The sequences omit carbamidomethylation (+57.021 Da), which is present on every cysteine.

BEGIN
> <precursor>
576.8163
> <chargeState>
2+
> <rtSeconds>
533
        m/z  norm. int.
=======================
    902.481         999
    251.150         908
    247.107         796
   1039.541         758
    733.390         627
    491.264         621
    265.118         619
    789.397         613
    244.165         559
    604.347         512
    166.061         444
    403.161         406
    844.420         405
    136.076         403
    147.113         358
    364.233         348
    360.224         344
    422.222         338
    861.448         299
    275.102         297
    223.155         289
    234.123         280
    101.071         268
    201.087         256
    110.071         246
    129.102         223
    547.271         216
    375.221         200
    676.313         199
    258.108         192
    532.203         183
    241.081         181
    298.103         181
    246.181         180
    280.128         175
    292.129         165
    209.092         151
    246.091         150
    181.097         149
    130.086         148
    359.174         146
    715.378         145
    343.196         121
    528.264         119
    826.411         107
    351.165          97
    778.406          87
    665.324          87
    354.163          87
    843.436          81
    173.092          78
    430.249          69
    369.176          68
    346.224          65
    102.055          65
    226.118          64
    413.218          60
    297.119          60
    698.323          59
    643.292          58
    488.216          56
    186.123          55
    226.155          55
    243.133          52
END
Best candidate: IHLLEGDLDK
Posterior probability: 0.99
Lower-ranked matches: none close
Modifications: none | Elemental formula: C51H85N13O17 | Monoisotopic mass: 1151.6186 Da | Mass error: -0.5 ppm | Explained intensity: 34% | Bonds covered: 7 of 9 | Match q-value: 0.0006 | Measured neutral mass: 1151.618 Da
Peaks accounted for: Imm-E at 102.055, Imm-H at 110.071, y1-H2O at 129.102, y1-NH3 at 130.086, y1 at 147.113, a2 at 223.155, b2 at 251.150, b3-H2O at 346.224, b3 at 364.233, y3 at 375.221, y5 at 547.271, y6 at 676.313, b7 at 778.406, y7 at 789.397, y8 at 902.481, y9 at 1039.541

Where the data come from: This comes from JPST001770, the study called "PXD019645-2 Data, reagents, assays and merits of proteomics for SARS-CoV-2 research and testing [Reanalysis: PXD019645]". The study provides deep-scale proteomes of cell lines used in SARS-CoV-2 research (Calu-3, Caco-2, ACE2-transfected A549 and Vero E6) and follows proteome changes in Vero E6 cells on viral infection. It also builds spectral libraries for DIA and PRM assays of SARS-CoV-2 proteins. Proteolytic enzyme: trypsin. The instrument used was Orbitrap Fusion Lumos.